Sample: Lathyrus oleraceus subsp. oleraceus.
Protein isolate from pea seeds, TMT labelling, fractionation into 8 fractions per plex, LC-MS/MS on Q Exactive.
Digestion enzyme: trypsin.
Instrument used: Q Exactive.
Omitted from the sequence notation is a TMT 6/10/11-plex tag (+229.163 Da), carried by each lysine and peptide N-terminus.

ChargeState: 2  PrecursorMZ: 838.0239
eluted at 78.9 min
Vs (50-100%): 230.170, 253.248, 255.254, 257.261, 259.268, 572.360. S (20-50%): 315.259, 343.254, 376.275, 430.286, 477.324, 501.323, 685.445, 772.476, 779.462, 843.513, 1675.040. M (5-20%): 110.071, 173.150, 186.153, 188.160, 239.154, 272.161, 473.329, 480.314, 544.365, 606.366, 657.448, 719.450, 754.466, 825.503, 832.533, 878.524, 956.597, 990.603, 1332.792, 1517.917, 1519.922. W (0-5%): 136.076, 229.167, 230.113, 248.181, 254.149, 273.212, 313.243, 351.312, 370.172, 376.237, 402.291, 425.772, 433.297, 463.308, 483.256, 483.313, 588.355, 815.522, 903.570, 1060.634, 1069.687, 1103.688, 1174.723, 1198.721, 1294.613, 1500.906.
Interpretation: LSAAISAIIETK, confident
Mods: only the fixed ones
Formula: C70[13C]8H137N15[15N]2O22
Theoretical neutral mass: 1674.0333 Da
Explained intensity: 56%
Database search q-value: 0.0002
Source protein: Phenylpyruvate tautomerase (KIW84_076784, A0A9D5A2T7)
Residues: 95-106
Species: Pisum sativum
Precursor neutral mass: 1674.033 Da
Peak assignments: 230.113 [SAA internal], 230.170 [whole tag], 254.149 [AIS-H2O internal], 272.161 [AIS internal], 315.259 [a1], 343.254 [b1], 376.275 [y1], 402.291 [a2], 430.286 [b2], 473.329 [a3], 477.324 [y2], 483.313 [b3-H2O], 501.323 [b3], 544.365 [a4], 572.360 [b4], 588.355 [y3-H2O], 606.366 [y3], 657.448 [a5], 685.445 [b5], 719.450 [y4], 754.466 [b6-H2O], 772.476 [b6], 815.522 [a7], 825.503 [b7-H2O], 832.533 [y5], 843.513 [b7], 903.570 [y6], 956.597 [b8], 990.603 [y7], 1069.687 [b9], 1103.688 [y8], 1174.723 [y9], 1198.721 [b10], 1332.792 [y11], 1675.040 [prec]